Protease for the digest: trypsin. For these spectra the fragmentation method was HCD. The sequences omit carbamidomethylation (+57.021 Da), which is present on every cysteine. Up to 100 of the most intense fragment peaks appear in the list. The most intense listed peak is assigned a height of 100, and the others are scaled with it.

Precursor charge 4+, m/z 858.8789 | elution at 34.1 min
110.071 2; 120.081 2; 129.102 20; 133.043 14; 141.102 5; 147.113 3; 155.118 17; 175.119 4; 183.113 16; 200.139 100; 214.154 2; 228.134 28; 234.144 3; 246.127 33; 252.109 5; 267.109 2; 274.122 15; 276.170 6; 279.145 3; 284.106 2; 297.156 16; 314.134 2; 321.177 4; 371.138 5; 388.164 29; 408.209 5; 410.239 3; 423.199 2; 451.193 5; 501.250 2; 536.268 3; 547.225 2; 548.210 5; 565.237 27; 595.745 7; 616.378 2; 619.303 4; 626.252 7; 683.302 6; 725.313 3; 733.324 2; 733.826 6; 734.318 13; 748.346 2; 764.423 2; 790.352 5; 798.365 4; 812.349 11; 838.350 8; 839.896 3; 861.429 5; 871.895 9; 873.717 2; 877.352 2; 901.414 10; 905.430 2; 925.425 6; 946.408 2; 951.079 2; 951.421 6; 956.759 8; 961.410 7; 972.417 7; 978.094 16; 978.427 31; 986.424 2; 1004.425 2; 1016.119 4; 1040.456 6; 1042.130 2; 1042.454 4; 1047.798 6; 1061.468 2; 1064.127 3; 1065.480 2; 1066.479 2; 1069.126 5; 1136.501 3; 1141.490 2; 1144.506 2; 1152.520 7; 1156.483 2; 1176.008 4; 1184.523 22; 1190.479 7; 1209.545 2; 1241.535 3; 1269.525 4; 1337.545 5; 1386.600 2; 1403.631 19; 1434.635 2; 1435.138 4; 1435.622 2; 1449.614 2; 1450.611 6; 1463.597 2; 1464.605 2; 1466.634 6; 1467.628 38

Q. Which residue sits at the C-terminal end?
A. Lysine, symbol K.

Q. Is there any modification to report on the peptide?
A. Yes, modified as follows: oxidation on M25.

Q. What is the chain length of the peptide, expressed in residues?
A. 30 residues long.

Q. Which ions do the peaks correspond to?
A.
y(1)	147.113
y(2)	234.144
y(3)	321.177
y(4)	408.209
y(5)	536.268
y(6)	683.302
y(7)	812.349
y(8)	925.425
y(9)	1040.456
y(11)	1269.525
y(13)	1467.628
y(13)++	734.318
y(14)++	798.365
y(15)++	871.895
y(17)++	986.424
y(21)++	1184.523
y(22)++	1241.535
y(23)+++	873.717
y(26)++	1466.634
y(26)+++	978.094
y(28)+++	1069.126
b(2)	228.134
b(3)	388.164
b(4)	501.250
b(9)	1065.480
y(1)-H2O	129.102
y(6)-CH4SO	619.303
y(7)-CH4SO	748.346
y(8)-CH4SO	861.429
y(13)-CH4SO	1403.631
y(13)-H2O	1449.614
y(13)-NH3	1450.611
y(13)-H2O++	725.313
y(15)-CH4SO++	839.896
y(21)-CH4SO++	1152.520
y(21)-NH3++	1176.008
y(22)-CH4SO++	1209.545
y(26)-CH4SO++	1434.635
b(3)-NH3	371.138
a(2)	200.139
internal IC-CO	246.127
internal HN	252.109
internal EH	267.109
internal IC	274.122
internal FK	276.170
internal PSE	314.134
internal PSEH	451.193
internal PSEHN	565.237
internal PGNQND	626.252
Imm-H	110.071
Imm-F	120.081
Imm-C(cam)	133.043
y(26)+++ 13C	978.427
b(9) 13C	1066.479
y(26)-CH4SO++ 13C	1435.138

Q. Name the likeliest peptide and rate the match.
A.
1) NICLPSEHNPGNQNDFKPTNDDIEM[Oxidation]QSSSK - 0.99

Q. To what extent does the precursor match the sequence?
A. Using the theoretical m/z of 858.8821, one obtains an error of -3.8 ppm.

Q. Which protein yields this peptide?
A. A-kinase anchor protein 11 (AKAP11, Q9UKA4, Homo sapiens), residues 835 to 864.

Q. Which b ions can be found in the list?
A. b2, b3, b4 and b9.